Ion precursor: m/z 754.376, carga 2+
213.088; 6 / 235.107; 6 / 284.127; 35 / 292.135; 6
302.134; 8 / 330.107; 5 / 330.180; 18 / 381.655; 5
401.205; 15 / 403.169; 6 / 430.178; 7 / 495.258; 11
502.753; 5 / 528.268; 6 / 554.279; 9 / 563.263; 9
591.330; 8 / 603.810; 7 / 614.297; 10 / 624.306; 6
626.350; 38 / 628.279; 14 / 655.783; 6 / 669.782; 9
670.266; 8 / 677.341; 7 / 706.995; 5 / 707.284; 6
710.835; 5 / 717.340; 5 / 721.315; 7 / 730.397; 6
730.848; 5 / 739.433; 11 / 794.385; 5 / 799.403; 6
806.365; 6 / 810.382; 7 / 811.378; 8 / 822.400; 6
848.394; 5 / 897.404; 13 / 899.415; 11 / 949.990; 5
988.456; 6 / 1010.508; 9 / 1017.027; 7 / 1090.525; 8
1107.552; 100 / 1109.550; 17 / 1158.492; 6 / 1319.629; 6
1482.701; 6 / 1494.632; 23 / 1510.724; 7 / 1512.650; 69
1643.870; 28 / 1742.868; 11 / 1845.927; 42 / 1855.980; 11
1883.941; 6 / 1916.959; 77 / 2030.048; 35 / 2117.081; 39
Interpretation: ATEVPLSWESFNK
Assignment confidence: 0.99
Mods: none
Chemical formula: C69H102N16O22
Calculated mass: 1506.7355 Da
Bonds covered: 7 of 12
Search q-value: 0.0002
Protein's organism: Mus musculus
Ions assigned: y4+ 495.26; y5+ 624.31; y6+ 810.38; y7+ 897.40; y8+ 1010.51; y9+ 1107.55; y9++ 554.28; y10++ 603.81; b3+ 302.13; b4+ 401.21; y9-NH3+ 1090.53; b3-H2O+ 284.13

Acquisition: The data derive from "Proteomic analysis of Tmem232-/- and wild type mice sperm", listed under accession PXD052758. The biological source of the sample is Mus musculus. Experimental condition: material: sperm from caudal epididymis; time: 8 weeks old; multiplexed genotypes: Tmem232 knockout and wild type. Peptides were produced with trypsin as the protease. Source instrument: timsTOF Pro. These are deconvoluted peaks, so an ion of higher charge, the precursor included, can appear at its 1+ m/z.